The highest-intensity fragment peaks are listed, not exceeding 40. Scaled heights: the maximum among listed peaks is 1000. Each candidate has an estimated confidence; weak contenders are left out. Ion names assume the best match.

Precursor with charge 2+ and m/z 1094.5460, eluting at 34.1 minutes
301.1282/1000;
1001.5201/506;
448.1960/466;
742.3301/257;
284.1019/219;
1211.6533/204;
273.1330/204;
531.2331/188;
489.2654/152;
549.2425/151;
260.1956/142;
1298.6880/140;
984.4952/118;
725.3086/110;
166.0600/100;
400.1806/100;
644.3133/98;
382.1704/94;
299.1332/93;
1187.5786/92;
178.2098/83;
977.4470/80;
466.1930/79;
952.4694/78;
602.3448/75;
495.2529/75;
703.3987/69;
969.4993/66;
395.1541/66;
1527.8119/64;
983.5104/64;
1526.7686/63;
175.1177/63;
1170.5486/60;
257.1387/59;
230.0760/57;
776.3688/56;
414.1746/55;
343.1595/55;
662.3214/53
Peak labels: 230.0760 (internal ND) | 260.1956 (y2) | 273.1330 (a2) | 299.1332 (internal NSP) | 301.1282 (b2) | 343.1595 (internal IND) | 400.1806 (internal PSNT) | 448.1960 (b3) | 489.2654 (y4) | 531.2331 (b4-H2O) | 549.2425 (b4) | 602.3448 (y5) | 644.3133 (b5-H2O) | 662.3214 (b5) | 703.3987 (y6) | 776.3688 (b6) | 977.4470 (b8) | 983.5104 (y9-H2O) | 984.4952 (y9-NH3) | 1001.5201 (y9) | 1170.5486 (b10-NH3) | 1187.5786 (b10) | 1211.6533 (y11) | 1298.6880 (y12) | 1526.7686 (y14)
Top candidate: YHFTINNSPLPSNTINDIK
Assignment confidence: 99%
PTMs: none; Formula: C98H150N26O31; Theoretical neutral mass: 2187.0960 Da; Precursor error: -8.5 ppm; Backbone bonds with an ion: 12 of 18; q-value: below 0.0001; Protein match: Periplasmic ligand-binding sensor protein (Fjoh_0707, A5FM32); Organism: Flavobacterium johnsoniae; Observed mass: 2187.077 Da; Order taken from the database: Y1-H2, P9-L10, P11-N13, N16-D17, I18-K19

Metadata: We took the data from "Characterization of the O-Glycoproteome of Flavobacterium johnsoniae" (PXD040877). The specimen is from Flavobacterium johnsoniae UW101. Protein digestion was performed with trypsin. The instrument used was Orbitrap Fusion Lumos.